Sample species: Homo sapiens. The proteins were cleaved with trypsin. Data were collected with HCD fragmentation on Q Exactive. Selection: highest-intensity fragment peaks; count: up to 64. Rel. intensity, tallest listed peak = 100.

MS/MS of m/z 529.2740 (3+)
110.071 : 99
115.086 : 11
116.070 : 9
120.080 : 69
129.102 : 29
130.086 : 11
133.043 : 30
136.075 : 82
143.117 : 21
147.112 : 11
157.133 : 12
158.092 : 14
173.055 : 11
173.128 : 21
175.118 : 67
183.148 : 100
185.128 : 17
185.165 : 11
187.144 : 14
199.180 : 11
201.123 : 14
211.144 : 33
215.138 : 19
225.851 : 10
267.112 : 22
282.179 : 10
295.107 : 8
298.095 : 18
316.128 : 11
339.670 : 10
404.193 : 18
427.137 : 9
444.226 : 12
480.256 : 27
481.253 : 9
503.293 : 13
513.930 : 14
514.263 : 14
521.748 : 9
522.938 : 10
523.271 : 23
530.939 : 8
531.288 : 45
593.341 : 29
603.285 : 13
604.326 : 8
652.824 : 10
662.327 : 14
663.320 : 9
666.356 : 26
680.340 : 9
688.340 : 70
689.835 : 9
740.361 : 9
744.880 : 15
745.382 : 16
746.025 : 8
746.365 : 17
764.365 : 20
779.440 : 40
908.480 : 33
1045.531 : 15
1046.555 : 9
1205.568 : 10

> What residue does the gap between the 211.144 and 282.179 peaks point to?
That is a gap of 71.035, so it matches alanine (A) (residue mass 71.037).

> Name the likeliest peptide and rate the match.
PIAVC(+57.02)HELYNTIR
Estimated probability: 99%

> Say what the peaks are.
- a2, 183.148
- immonium H, 110.071
- immonium Y, 136.075
- y11++, 688.340
- y1, 175.118
- y6, 779.440
- b2, 211.144
- y7, 908.480
- immonium C(cam), 133.043
- y5, 666.356
- y8++, 523.271
- int(TI), 215.138
- int(C(+57.02)H), 298.095
- b7++, 404.193
- int(IA), 185.128
- y12++ iso1, 745.382
- y12++, 744.880
- y8, 1045.531
- int(TI-CO), 187.144
- y8-H2O++, 514.263
- y1-NH3, 158.092
- y4, 503.293
- y9++, 603.285
- int(IAVC(+57.02)), 444.226
- int(IA-CO), 157.133
- b3, 282.179
- y10++, 652.824
- y9, 1205.568
- b6++, 339.670
- int(C(+57.02)HE), 427.137

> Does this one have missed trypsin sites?
None.